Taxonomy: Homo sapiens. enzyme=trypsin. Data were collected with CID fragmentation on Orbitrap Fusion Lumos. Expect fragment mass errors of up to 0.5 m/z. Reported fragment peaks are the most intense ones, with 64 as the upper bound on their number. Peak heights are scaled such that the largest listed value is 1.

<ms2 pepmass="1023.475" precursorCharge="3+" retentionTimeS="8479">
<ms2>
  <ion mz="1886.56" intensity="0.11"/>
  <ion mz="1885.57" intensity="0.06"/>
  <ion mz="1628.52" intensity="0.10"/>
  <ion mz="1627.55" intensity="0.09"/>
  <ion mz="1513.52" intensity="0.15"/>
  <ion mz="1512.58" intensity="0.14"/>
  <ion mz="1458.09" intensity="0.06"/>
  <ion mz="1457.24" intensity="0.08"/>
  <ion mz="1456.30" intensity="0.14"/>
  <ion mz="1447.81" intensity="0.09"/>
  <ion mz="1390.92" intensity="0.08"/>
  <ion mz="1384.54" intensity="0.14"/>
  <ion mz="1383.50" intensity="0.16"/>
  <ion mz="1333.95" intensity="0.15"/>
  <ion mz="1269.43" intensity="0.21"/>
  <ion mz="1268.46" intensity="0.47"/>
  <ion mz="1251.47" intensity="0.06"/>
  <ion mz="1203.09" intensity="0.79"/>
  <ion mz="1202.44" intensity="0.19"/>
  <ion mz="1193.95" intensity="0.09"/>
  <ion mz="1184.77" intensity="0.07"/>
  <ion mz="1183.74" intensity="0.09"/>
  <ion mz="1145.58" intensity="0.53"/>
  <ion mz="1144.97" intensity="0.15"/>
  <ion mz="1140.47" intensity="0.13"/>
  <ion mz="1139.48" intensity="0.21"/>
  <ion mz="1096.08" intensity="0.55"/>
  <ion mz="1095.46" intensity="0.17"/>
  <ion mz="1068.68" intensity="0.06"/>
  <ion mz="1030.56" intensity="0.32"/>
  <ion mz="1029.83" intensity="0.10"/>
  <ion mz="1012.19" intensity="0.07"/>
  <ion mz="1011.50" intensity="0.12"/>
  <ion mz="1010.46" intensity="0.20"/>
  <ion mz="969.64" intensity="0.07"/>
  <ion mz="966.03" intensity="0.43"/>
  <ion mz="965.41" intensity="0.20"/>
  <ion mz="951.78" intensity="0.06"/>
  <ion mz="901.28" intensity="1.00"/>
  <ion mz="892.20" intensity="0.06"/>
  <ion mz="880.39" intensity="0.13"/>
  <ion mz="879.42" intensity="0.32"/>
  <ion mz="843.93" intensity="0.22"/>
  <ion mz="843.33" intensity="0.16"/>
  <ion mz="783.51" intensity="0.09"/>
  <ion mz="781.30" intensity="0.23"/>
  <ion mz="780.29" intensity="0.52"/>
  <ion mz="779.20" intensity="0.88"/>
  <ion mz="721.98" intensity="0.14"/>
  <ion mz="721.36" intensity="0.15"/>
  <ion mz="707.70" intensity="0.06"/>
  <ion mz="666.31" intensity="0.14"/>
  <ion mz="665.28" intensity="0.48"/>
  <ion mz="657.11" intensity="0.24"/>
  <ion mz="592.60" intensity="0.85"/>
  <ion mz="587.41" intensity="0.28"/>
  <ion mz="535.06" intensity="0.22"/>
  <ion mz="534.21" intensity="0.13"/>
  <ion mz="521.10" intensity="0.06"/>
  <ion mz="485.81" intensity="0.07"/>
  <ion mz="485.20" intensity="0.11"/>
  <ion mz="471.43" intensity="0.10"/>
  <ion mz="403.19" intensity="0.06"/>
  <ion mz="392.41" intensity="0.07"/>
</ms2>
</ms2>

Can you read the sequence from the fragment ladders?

The 3+ precursor ion, m/z 1023.475, has neutral mass 3067.403 Da.

y fragments, read from the C-terminus, starting with one water and one proton (19.018):
y? 403.19: +384.17 = residues not identified by this step
y? 534.21: +131.02 = M
y? 665.28: +131.07 = M
y? 780.29: +115.01 = D
y? 879.42: +99.13 = V
y? 1010.46: +131.04 = M
y? 1139.48: +129.02 = E
y? 1268.46: +128.98 = E
y? 1383.50: +115.04 = D
y? 1512.58: +129.08 = E
y? 1627.55: +114.97 = D
y? 1885.57: +258.02 = a mass that would fit E + E
Taking the last y ion from MH+ leaves 1182.84 = residues not identified by this step

Reading the b ions from the N-terminus, with a proton (1.007) as the start:
b1 587.41: +586.40 = K(+229.16) with the terminal +229.16
b3 783.51: +196.10 = possibly P + V
b4 969.64: +186.13 = W
b5 1068.68: +99.04 = V
b6 1183.74: +115.06 = D

Reading, N- to C-terminus: (tmt)-K(tmt)[gap 196.10]WVD[gap 258.02]DEDEEMVDMM[gap 384.17] (unresolved stretches are given as masses).

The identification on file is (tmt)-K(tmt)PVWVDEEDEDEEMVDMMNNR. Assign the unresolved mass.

The gap of 196.10 is PV, calculated 196.121.
The gap of 258.02 is EE, calculated 258.085.
The gap of 384.17 is NNR, calculated 384.187.
Calculated mass 3067.398 Da; observed 3067.403 Da.

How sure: almost certain
Fragment assignments: b3++ at 392.41, y3 at 403.19, b4++ at 485.20, y4 at 534.21, b5++ at 535.06, b1 at 587.41, b6++ at 592.60, b7++ at 657.11, y5 at 665.28, y5 13C at 666.31, b8++ at 721.36, b9++ at 779.20, y6 at 780.29, y6 13C at 781.30, b3 at 783.51, b10++ at 843.93, y7 at 879.42, y7 13C at 880.39, b11++ at 901.28, b12++ at 965.41, b4 at 969.64, y8 at 1010.46, y8 13C at 1011.50, b13++ at 1029.83, b5 at 1068.68, b14++ at 1095.46, y9 at 1139.48, y9 13C at 1140.47, b15++ at 1144.97, b6 at 1183.74, b6 13C at 1184.77, b16++ at 1202.44, y10-NH3 at 1251.47, y10 at 1268.46, y10 13C at 1269.43, b18++ at 1333.95, y11 at 1383.50, y11 13C at 1384.54, b19++ at 1390.92, b20++ at 1447.81, y12 at 1512.58, y12 13C at 1513.52, y13 at 1627.55, y13 13C at 1628.52, y15 at 1885.57